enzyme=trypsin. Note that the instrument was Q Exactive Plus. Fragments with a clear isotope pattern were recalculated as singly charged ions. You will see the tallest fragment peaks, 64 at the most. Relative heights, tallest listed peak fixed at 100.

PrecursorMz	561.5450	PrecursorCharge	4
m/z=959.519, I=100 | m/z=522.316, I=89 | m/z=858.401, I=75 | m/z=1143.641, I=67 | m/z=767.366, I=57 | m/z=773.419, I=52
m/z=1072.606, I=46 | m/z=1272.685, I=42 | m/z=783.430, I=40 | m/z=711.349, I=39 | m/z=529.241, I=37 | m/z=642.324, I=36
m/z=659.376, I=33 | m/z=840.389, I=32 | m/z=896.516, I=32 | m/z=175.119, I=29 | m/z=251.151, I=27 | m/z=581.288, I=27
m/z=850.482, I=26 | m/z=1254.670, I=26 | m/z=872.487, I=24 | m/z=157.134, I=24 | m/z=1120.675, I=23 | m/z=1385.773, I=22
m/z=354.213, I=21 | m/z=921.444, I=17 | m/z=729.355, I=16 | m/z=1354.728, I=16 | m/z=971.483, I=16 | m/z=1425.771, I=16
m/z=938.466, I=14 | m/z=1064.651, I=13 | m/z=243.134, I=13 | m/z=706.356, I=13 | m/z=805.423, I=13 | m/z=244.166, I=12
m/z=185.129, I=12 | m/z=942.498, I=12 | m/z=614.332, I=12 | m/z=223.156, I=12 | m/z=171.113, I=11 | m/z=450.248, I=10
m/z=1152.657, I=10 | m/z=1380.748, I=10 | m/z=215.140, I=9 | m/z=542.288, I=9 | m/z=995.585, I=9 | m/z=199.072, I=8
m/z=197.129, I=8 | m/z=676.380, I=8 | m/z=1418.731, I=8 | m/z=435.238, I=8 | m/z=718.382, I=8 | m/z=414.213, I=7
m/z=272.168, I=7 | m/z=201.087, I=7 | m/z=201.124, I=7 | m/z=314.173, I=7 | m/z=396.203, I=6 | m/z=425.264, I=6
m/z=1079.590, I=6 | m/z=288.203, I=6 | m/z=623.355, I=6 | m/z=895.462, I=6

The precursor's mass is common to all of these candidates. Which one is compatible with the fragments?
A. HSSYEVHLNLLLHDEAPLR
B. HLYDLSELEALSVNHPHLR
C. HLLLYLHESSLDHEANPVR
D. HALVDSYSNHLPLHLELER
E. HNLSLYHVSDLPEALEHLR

Answer: B, HLYDLSELEALSVNHPHLR.

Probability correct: 99%
Fragment matches: 157.13 is AL-CO internal | 175.12 is y1 | 185.13 is AL internal | 201.09 is EA internal | 201.12 is LS internal | 215.14 is EL-CO internal | 223.16 is a2 | 243.13 is EL internal | 251.15 is b2 | 288.20 is y2 | 314.17 is LEA internal | 396.20 is b3-H2O | 414.21 is b3 | 425.26 is y3 | 522.32 is y4 | 529.24 is b4 | 614.33 is a5 | 642.32 is b5 | 659.38 is y5 | 711.35 is b6-H2O | 729.36 is b6 | 773.42 is y6 | 840.39 is b7-H2O | 858.40 is b7 | 872.49 is y7 | 942.50 is y8-NH3 | 959.52 is y8 | 971.48 is b8 | 1072.61 is y9 | 1143.64 is y10 | 1254.67 is y11-H2O | 1272.69 is y11 | 1385.77 is y12